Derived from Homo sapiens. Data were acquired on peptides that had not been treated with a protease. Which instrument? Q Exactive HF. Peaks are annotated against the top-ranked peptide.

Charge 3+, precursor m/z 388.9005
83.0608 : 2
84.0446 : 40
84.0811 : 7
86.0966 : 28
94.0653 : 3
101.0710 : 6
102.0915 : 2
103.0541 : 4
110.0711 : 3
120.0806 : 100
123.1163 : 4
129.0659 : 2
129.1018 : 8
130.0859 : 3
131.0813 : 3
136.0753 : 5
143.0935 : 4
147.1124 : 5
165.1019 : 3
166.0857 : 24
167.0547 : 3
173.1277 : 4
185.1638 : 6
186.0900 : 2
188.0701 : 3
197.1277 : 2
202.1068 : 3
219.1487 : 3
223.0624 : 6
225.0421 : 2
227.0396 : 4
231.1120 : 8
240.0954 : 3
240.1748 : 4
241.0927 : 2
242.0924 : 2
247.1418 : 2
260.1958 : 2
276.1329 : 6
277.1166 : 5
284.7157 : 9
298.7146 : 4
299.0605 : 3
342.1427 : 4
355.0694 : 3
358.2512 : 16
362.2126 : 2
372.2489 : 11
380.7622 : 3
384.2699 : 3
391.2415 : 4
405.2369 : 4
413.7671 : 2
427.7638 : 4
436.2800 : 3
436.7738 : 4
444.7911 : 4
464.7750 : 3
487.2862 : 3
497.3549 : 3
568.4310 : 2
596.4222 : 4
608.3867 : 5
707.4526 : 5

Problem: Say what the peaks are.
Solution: Q-NH3 immonium 84.0446, K-NH3 immonium 84.0811, L/I immonium 86.0966, Q immonium 101.0710, b2-NH3++ 120.0806, y1 166.0857, VF-CO internal 219.1487, b4-H2O++ 240.1748, VF internal 247.1418, y2-H2O 276.1329, y2-NH3 277.1166, b5++ 298.7146, b6++ 372.2489, b3 384.2699, b7-NH3++ 427.7638, b7++ 436.2800, b4 497.3549, a5 568.4310, b5 596.4222

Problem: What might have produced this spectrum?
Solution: RVKLVFQQF [99%]

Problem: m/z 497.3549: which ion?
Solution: m/z 497.3549 corresponds to b4, i.e. the first 4 residues (RVKL), charge 1+.

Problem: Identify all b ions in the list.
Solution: b3, b4, b5, b6 and b7.